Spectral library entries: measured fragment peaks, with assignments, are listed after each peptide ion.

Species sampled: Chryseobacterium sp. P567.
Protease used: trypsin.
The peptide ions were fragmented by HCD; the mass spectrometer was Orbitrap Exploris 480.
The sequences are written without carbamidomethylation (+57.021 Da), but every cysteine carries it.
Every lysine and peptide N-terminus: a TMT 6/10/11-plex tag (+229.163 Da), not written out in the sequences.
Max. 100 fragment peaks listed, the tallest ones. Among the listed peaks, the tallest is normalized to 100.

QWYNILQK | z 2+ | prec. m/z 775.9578
- 110.071; I=6
- 117.102; I=2
- 119.049; I=3
- 120.081; I=7
- 136.076; I=29 (imm(Y))
- 147.113; I=2
- 154.867; I=2
- 157.133; I=2
- 159.092; I=3 (imm(W))
- 173.128; I=2
- 173.149; I=9
- 175.156; I=8
- 183.112; I=2
- 185.092; I=3
- 186.087; I=2
- 186.153; I=4
- 188.160; I=6
- 200.139; I=2 (internal NI-CO)
- 201.123; I=2
- 202.078; I=29
- 213.087; I=11
- 218.150; I=2
- 228.134; I=5 (internal NI)
- 229.167; I=2
- 230.170; I=100 (tag ion)
- 247.196; I=4
- 248.180; I=7
- 278.114; I=2 (internal YN)
- 284.161; I=2
- 301.207; I=5
- 312.156; I=2
- 313.243; I=4
- 322.155; I=2 (internal WY-CO)
- 330.234; I=24 (a1)
- 330.270; I=2
- 350.150; I=2 (internal WY)
- 357.224; I=2
- 358.229; I=73 (b1)
- 376.276; I=53 (y1)
- 391.198; I=3 (internal YNI)
- 414.291; I=6
- 426.198; I=2
- 431.319; I=2
- 464.191; I=7 (internal WYN)
- 487.308; I=5 (y2-NH3)
- 489.360; I=2
- 500.317; I=2
- 504.334; I=37 (y2)
- 516.313; I=10 (a2)
- 523.344; I=10
- 542.350; I=21
- 544.308; I=31 (b2)
- 577.276; I=2 (internal WYNI)
- 613.386; I=2
- 617.418; I=43 (y3)
- 627.402; I=4
- 645.401; I=3
- 673.390; I=24
- 677.383; I=2
- 679.377; I=9 (a3)
- 695.393; I=6
- 707.371; I=24 (b3)
- 730.501; I=14 (y4)
- 740.490; I=2
- 753.447; I=2
- 766.951; I=3 (precursor-H2O^2+)
- 767.445; I=31 (precursor-NH3^2+)
- 792.406; I=7
- 808.457; I=6
- 810.412; I=5
- 820.413; I=2
- 821.413; I=51 (b4)
- 827.519; I=5 (y5-NH3)
- 836.452; I=17
- 844.544; I=26 (y5)
- 855.515; I=2
- 906.500; I=15 (a5)
- 934.376; I=2
- 934.497; I=39 (b5)
- 992.524; I=3
- 1007.608; I=30 (y6)
- 1018.575; I=2
- 1030.551; I=2 (b6-NH3)
- 1047.582; I=25 (b6)
- 1048.533; I=8
- 1064.602; I=3
- 1147.639; I=3 (a7)
- 1148.627; I=2
- 1164.497; I=2
- 1175.640; I=13 (b7)
- 1192.658; I=2
- 1193.685; I=35 (y7)
- 1304.724; I=3
- 1321.751; I=11
- 1375.759; I=3
- 1376.764; I=7
- 1379.751; I=4
- 1392.788; I=11
- 1393.785; I=35
- 1396.792; I=30
ID confidence: high, 99%

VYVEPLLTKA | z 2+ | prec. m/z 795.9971
- 110.071; I=60
- 120.081; I=21
- 136.076; I=26 (imm(Y))
- 159.092; I=23
- 173.149; I=3
- 175.119; I=10
- 175.156; I=5
- 176.160; I=12
- 183.149; I=11 (internal PL-CO)
- 187.144; I=14 (internal LT-CO)
- 188.160; I=7
- 202.078; I=32
- 211.144; I=5 (internal PL)
- 215.139; I=10 (internal LT)
- 229.119; I=3 (internal VE)
- 230.170; I=100 (tag ion)
- 235.118; I=6
- 235.145; I=3
- 247.197; I=3
- 267.109; I=3
- 294.182; I=3
- 298.142; I=3
- 301.209; I=9
- 301.243; I=32 (a1)
- 315.259; I=11
- 324.230; I=3 (internal PLL)
- 329.239; I=54 (b1)
- 343.254; I=19
- 376.275; I=15
- 384.283; I=4
- 407.208; I=3
- 442.325; I=5
- 447.313; I=30 (y2)
- 456.337; I=6
- 457.300; I=5
- 464.308; I=7 (a2)
- 473.331; I=3
- 492.302; I=57 (b2)
- 534.348; I=3
- 548.361; I=36 (y3)
- 555.405; I=5
- 563.377; I=12 (a3)
- 566.345; I=3
- 570.387; I=3
- 591.370; I=41 (b3)
- 592.381; I=4
- 595.806; I=5
- 618.346; I=3
- 636.435; I=3
- 656.417; I=7
- 658.367; I=4
- 661.445; I=24 (y4)
- 669.449; I=11
- 670.384; I=3
- 675.339; I=12
- 676.355; I=7
- 692.417; I=13 (a4)
- 713.386; I=4
- 713.462; I=9
- 720.413; I=72 (b4)
- 734.339; I=4
- 755.494; I=3
- 763.412; I=6
- 765.495; I=4
- 771.458; I=4
- 774.531; I=7 (y5)
- 786.995; I=8 (precursor-H2O^2+)
- 787.458; I=6
- 806.505; I=6
- 812.411; I=4
- 817.458; I=11 (b5)
- 853.580; I=4
- 871.580; I=90 (y6)
- 884.539; I=3
- 890.524; I=3
- 902.557; I=5 (a6)
- 921.487; I=5
- 930.548; I=15 (b6)
- 934.473; I=4
- 935.461; I=6
- 941.461; I=3
- 946.495; I=4
- 963.467; I=39
- 982.614; I=12 (y7-H2O)
- 1000.623; I=25 (y7)
- 1004.523; I=10
- 1022.535; I=10
- 1043.632; I=12 (b7)
- 1099.696; I=14 (y8)
- 1144.686; I=5 (b8)
- 1149.565; I=10
- 1150.596; I=3
- 1248.667; I=5
- 1262.757; I=26 (y9)
- 1264.594; I=5
- 1361.838; I=8
- 1377.701; I=4
- 1415.842; I=3
- 1432.865; I=42
- 1436.856; I=4
ID confidence: high, 99%